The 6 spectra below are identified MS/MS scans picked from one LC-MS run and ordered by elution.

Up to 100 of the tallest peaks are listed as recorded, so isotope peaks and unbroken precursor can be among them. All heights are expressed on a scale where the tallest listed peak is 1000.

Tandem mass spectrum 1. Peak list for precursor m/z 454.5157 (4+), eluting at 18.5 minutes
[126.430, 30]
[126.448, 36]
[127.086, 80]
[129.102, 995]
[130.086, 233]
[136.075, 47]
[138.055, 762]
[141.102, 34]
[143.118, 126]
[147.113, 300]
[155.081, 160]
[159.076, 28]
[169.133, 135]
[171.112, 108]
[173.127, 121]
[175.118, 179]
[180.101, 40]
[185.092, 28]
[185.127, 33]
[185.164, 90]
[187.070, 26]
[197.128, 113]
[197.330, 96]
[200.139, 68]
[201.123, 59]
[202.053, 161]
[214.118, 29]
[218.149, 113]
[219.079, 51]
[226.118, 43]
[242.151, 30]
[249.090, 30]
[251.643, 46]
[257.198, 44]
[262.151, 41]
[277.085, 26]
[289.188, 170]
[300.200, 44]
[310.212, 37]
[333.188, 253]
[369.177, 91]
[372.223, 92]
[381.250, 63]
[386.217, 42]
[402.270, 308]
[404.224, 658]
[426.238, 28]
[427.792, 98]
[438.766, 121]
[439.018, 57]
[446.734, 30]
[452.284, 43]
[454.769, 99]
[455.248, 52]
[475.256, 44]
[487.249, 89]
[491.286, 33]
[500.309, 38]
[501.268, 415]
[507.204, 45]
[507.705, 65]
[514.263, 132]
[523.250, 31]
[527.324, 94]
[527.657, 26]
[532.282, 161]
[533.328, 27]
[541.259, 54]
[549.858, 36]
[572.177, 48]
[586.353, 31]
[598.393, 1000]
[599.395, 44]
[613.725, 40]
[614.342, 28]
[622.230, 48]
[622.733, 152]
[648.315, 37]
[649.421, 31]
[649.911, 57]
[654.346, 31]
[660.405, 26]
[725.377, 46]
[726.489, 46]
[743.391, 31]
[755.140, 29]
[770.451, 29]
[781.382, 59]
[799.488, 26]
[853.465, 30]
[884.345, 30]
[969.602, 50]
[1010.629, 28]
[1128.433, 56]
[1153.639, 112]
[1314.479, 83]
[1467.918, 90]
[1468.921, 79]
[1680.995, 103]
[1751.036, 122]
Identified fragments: 147.11 = y1, 218.15 = y2, 289.19 = y3, 402.27 = y4, 598.39 = y6, 726.49 = y7, 427.79 = y8++, 969.60 = y9, 649.42 = y12++, 1467.92 = y14, 219.08 = b2, 129.10 = y1-H2O, 130.09 = y1-NH3, 200.14 = y2-H2O, 201.12 = y2-NH3, 155.08 = b2-CH4SO, 541.26 = b6-CH4SO, 654.35 = b7-CH4SO, 310.21 = internal-PVL, 372.22 = internal-KDK, 381.25 = internal-PVLA, 452.28 = internal-PVLAA, 599.40 = y6 iso1, 1468.92 = y14 iso1
Top hit: AM[Oxidation]EGLSIKDKKPVLAAK 0.99
Molecular formula: C80H143N21O24S
Organism: Sordaria macrospora
Stretches of unproven order: A1-M2, G4-L5, S6-K8, P12-V13

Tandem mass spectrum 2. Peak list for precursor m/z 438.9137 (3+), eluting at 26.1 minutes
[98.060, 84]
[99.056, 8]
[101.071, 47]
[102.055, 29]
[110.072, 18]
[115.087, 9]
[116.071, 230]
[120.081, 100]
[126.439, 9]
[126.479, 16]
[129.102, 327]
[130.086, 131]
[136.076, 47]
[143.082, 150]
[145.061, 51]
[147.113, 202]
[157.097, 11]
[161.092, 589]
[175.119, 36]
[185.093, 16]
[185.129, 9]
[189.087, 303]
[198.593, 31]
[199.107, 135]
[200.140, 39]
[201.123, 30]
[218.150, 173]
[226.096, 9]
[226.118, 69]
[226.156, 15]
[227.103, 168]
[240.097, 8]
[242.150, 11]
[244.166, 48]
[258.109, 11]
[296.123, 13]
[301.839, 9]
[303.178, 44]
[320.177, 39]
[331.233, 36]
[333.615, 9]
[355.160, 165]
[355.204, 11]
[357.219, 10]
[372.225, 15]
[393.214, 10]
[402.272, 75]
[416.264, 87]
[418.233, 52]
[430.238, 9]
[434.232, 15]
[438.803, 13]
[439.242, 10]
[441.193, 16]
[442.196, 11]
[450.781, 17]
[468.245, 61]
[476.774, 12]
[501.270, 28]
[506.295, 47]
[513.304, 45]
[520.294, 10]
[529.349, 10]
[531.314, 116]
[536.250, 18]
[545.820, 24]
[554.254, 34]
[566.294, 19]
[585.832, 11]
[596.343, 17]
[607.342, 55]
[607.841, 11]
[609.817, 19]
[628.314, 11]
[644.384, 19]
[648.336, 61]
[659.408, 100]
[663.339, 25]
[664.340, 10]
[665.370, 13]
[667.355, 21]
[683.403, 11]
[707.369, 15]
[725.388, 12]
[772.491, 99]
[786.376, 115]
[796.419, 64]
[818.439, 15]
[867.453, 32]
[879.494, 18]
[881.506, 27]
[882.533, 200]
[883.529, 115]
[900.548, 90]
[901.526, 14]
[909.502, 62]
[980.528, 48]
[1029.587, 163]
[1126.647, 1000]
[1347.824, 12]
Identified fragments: 147.11 = y1, 218.15 = y2, 331.23 = y3, 402.27 = y4, 531.31 = y5, 659.41 = y6, 772.49 = y7, 900.55 = y8, 450.78 = y8++, 1029.59 = y9, 1126.65 = y10, 607.34 = y11++, 189.09 = b2, 129.10 = y1-H2O, 130.09 = y1-NH3, 200.14 = y2-H2O, 201.12 = y2-NH3, 513.30 = y5-H2O, 882.53 = y8-H2O, 506.30 = y9-H2O++, 161.09 = a2, 157.10 = internal-SP-CO, 185.09 = internal-SP, 185.13 = internal-AI, 199.11 = internal-PE-CO, 227.10 = internal-PE, 240.10 = internal-EQ-H2O, 242.15 = internal-QL, 258.11 = internal-EQ, 355.16 = internal-PEQ, 442.20 = internal-SPEQ, 468.25 = internal-PEQL, 596.34 = internal-PEQLK, 101.07 = immonium Q, 102.06 = immonium E, 607.84 = y11++ iso1, 883.53 = y8-H2O iso1
Top hit: TSPEQLKEAIAK 0.99
Molecular formula: C57H99N15O20
Organism: Sordaria macrospora
Stretches of unproven order: none

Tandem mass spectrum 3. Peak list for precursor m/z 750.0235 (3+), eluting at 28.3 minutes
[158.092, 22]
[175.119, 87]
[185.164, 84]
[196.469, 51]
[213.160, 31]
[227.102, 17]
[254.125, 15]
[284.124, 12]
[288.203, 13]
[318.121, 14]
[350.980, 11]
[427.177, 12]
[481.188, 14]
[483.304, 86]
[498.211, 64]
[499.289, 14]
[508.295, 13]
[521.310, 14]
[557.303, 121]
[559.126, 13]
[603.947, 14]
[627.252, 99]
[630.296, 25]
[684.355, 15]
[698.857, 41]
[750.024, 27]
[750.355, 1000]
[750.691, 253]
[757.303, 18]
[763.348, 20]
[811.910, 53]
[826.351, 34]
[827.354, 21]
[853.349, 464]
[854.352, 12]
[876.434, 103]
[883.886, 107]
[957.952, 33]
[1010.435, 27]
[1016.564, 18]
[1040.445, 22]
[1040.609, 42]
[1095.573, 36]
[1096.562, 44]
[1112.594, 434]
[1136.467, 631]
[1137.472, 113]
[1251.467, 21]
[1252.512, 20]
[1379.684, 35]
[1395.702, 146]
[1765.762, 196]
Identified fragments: 175.12 = y1, 498.21 = y3, 627.25 = y4, 853.35 = y6, 427.18 = y6++, 1136.47 = y9, 1765.76 = y15, 213.16 = b2, 483.30 = b4, 499.29 = b9++, 1112.59 = b10, 1395.70 = b13, 158.09 = y1-NH3, 318.12 = y2-NH3, 481.19 = y3-NH3, 826.35 = y14-NH3++, 1095.57 = b10-NH3, 185.16 = a2, 750.02 = p+++, 227.10 = internal-EP, 284.12 = internal-PGE, 630.30 = internal-PGGFRD, 854.35 = y6 iso1, 1137.47 = y9 iso1
Top hit: VLNRPGGFRDPGEPEEYC[Carbamidomethyl]R 0.90
Molecular formula: C96H146N30O31S
Organism: Sordaria macrospora
Stretches of unproven order: V1-L2, N3-R4, P5-R9, P11-E13, P14-E15, Y17-C18

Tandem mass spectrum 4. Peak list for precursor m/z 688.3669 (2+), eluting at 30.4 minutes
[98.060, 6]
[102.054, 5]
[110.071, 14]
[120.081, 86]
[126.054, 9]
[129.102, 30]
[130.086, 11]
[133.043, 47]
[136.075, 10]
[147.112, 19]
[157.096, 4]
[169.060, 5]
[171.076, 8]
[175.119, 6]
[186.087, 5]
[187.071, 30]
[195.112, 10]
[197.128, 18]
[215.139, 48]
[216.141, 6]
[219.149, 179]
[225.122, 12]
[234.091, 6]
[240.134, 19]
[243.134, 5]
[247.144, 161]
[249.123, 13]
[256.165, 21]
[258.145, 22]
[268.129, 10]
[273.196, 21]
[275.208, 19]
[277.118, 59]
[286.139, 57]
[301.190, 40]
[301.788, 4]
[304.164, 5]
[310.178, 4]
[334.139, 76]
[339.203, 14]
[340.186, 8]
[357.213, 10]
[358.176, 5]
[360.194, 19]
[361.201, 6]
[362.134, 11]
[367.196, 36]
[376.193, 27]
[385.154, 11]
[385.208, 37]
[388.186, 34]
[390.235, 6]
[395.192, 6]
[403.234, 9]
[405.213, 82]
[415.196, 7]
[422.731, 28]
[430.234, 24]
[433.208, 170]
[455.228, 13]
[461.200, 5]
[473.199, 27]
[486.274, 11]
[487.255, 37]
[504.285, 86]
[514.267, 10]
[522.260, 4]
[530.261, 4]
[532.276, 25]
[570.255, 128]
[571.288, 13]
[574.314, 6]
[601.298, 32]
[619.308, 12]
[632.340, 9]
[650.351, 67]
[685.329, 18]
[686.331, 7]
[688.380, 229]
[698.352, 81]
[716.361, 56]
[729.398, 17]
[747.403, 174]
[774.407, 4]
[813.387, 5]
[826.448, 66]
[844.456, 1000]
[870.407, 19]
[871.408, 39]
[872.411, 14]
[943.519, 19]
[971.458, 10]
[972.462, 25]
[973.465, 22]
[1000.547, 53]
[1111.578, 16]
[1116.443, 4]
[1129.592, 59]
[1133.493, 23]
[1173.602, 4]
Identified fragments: 147.11 = y1, 275.21 = y2, 390.24 = y3, 650.35 = y5, 747.40 = y6, 844.46 = y7, 422.73 = y7++, 943.52 = y8, 1000.55 = y9, 1129.59 = y10, 247.14 = b2, 433.21 = b4, 532.28 = b5, 129.10 = y1-H2O, 130.09 = y1-NH3, 632.34 = y5-H2O, 729.40 = y6-H2O, 826.45 = y7-H2O, 1111.58 = y10-H2O, 358.18 = b3-H2O, 415.20 = b4-H2O, 514.27 = b5-H2O, 219.15 = a2, 405.21 = a4, 504.29 = a5, 157.10 = internal-GV, 169.06 = internal-EG-H2O, 187.07 = internal-EG, 195.11 = internal-PP, 197.13 = internal-VP, 249.12 = internal-FE-CO, 268.13 = internal-EGV-H2O, 277.12 = internal-FE, 286.14 = internal-EGV, 334.14 = internal-FEG, 455.23 = internal-PPPY, 570.26 = internal-PPPYD, 601.30 = internal-PPYDK, 698.35 = internal-PPPYDK, 102.05 = immonium E, 120.08 = immonium F, 136.08 = immonium Y
Top hit: VFEGVPPPYDKK 0.99
Molecular formula: C66H98N14O18
Organism: Sordaria macrospora
Stretches of unproven order: V1-F2, P8-Y9
Likely co-fragmented peptide: ELC[Carbamidomethyl]TGQNGFGYK [z=2] - 243.13 = b2, 310.18 = y2, 367.20 = y3, 571.29 = y5, 685.33 = y6, 813.39 = y7, 870.41 = y8, 971.46 = y9

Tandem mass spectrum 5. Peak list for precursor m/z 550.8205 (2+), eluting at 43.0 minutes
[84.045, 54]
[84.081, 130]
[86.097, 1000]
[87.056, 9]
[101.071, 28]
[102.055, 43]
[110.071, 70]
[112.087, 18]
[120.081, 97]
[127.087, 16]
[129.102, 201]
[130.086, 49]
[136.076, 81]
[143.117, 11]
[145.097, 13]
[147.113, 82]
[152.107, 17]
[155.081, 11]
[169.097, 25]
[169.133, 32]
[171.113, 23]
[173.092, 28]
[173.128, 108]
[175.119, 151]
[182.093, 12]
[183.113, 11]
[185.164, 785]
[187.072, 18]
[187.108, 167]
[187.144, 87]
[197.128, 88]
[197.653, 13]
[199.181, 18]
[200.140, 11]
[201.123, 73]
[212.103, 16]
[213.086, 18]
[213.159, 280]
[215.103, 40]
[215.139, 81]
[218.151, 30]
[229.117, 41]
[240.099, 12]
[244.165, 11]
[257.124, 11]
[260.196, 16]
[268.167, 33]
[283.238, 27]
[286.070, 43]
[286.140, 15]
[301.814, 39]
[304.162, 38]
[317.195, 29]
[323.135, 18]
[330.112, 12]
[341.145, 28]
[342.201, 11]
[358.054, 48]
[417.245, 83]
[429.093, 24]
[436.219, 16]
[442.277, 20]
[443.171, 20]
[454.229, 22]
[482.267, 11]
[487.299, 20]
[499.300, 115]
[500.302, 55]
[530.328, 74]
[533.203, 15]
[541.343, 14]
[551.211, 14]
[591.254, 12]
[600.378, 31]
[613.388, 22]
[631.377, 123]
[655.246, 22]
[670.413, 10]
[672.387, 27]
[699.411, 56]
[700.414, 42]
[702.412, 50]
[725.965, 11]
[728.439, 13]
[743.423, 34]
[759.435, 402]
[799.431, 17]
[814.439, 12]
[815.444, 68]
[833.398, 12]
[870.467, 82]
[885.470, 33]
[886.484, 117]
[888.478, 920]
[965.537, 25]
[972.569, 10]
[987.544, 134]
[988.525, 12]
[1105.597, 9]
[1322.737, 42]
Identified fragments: 175.12 = y1, 304.16 = y2, 417.25 = y3, 530.33 = y4, 631.38 = y5, 702.41 = y6, 759.44 = y7, 888.48 = y8, 987.54 = y9, 213.16 = b2, 342.20 = b3, 870.47 = y8-H2O, 185.16 = a2, 145.10 = internal-AT-CO, 155.08 = internal-AT-H2O, 173.09 = internal-AT, 187.07 = internal-EG, 187.14 = internal-TL-CO, 197.13 = internal-TL-H2O, 201.12 = internal-VE-CO, 215.14 = internal-TL, 229.12 = internal-VE, 286.14 = internal-VEG, 84.05 = immonium E-H2O, 86.10 = immonium L/I, 102.06 = immonium E, 112.09 = immonium R-NH3
Top hit: IVEGATLLER 0.99
Molecular formula: C48H85N13O16
Organism: Sordaria macrospora
Stretches of unproven order: none

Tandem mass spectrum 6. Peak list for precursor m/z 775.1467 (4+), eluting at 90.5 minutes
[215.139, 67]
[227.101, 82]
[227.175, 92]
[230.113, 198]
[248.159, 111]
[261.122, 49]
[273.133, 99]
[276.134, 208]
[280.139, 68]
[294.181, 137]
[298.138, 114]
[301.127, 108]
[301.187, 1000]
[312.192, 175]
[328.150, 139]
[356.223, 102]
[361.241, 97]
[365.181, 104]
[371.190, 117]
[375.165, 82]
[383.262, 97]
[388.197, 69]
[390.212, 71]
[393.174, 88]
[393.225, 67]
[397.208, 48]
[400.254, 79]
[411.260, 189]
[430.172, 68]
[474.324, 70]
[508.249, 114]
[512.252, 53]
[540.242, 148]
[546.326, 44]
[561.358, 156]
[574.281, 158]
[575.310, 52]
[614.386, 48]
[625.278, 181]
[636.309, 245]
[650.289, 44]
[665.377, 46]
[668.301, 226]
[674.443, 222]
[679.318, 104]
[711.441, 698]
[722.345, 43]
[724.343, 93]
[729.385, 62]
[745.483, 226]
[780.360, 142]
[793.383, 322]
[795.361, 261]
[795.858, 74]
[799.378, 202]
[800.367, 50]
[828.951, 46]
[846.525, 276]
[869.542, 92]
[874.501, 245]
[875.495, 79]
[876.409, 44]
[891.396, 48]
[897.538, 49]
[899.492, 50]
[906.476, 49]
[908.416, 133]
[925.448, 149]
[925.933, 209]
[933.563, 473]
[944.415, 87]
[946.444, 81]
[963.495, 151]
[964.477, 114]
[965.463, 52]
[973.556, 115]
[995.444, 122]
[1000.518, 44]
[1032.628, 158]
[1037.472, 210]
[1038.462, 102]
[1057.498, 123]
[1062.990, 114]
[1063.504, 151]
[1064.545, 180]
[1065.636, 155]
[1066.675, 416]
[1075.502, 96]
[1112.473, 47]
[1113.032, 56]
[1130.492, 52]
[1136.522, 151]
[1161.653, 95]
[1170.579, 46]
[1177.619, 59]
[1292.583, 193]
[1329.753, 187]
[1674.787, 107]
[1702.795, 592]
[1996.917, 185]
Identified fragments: 301.19 = y3, 400.25 = y4, 614.39 = y6, 711.44 = y7, 356.22 = y7++, 874.50 = y8, 973.56 = y9, 280.14 = b3, 393.23 = b4, 508.25 = b5, 636.31 = b7, 799.38 = b8, 946.44 = b9, 795.36 = b15++, 1702.80 = b16, 925.45 = b17++, 1996.92 = b18, 1062.99 = b19++, 965.46 = b26+++, 294.18 = internal-PTL-H2O, 312.19 = internal-PTL, 371.19 = internal-AAID, 411.26 = internal-PTLV, 795.86 = b15++ iso1
Top hit: HAAIDGAYFGTSFHNIFFQVYPTLVPGK 0.99
Molecular formula: C149H209N35O38
Organism: Sordaria macrospora
Stretches of unproven order: H1-A3, G6-A7, G10-N15, T23-L24, G27-K28
Likely co-fragmented peptide: SAAYFQPETPAEVSTALSIITK [z=3] - 230.11 = b3, 248.16 = y2, 361.24 = y3, 393.17 = b4, 540.24 = b5, 561.36 = y5, 668.30 = b6, 674.44 = y6, 745.48 = y7, 846.53 = y8, 933.56 = y9, 995.44 = b9, 1032.63 = y10, 1292.58 = b12, 1329.75 = y13

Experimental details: Sample organism: Sordaria macrospora. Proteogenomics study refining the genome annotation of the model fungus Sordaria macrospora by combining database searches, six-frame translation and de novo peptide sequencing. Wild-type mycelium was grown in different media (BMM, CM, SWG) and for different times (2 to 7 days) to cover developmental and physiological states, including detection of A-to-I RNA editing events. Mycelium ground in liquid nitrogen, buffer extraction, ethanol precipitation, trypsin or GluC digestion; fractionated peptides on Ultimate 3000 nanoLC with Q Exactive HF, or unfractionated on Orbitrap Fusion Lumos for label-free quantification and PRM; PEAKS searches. Protease used: trypsin.